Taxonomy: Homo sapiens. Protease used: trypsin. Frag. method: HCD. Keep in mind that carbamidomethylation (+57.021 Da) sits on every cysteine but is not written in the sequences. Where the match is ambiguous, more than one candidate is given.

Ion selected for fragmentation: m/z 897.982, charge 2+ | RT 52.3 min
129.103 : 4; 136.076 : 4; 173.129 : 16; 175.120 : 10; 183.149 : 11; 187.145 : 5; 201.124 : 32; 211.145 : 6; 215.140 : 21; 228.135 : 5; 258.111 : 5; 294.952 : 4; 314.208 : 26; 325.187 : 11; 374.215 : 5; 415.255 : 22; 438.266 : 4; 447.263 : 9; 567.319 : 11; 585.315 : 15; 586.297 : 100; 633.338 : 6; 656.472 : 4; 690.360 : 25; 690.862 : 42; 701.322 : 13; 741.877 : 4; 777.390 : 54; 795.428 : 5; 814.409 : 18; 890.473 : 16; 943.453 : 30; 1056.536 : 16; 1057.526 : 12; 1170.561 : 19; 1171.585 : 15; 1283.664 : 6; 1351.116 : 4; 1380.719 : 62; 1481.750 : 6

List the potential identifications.
1) SLLTPLNLEIDPN(deam)AQR - probable, 95%

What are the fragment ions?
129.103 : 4 [none]; 136.076 : 4 [none]; 173.129 : 16 [a2]; 175.120 : 10 [y1]; 183.149 : 11 [int. PL-CO]; 187.145 : 5 [int. LT-CO]; 201.124 : 32 [b2]; 211.145 : 6 [int. PL]; 215.140 : 21 [int. LT]; 228.135 : 5 [int. LN]; 258.111 : 5 [none]; 294.952 : 4 [none]; 314.208 : 26 [b3]; 325.187 : 11 [int. PLN]; 374.215 : 5 [y3]; 415.255 : 22 [b4]; 438.266 : 4 [none]; 447.263 : 9 [none]; 567.319 : 11 [int. PLNLE]; 585.315 : 15 [none]; 586.297 : 100 [y5]; 633.338 : 6 [none]; 656.472 : 4 [none]; 690.360 : 25 [none]; 690.862 : 42 [y12^2+]; 701.322 : 13 [y6]; 741.877 : 4 [none]; 777.390 : 54 [none]; 795.428 : 5 [none]; 814.409 : 18 [y7]; 890.473 : 16 [none]; 943.453 : 30 [y8]; 1056.536 : 16 [y9]; 1057.526 : 12 [none]; 1170.561 : 19 [none]; 1171.585 : 15 [none]; 1283.664 : 6 [y11]; 1351.116 : 4 [none]; 1380.719 : 62 [y12]; 1481.750 : 6 [y13]

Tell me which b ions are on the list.
b2, b3 and b4.

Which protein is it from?
Keratin, type II cuticular Hb4 (KRT84, Q9NSB2), residues 145 to 160.

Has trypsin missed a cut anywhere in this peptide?
It has none.

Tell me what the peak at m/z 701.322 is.
That's y6 at m/z 701.322, in other words the last 6 residues (DPNAQR), charge 1+.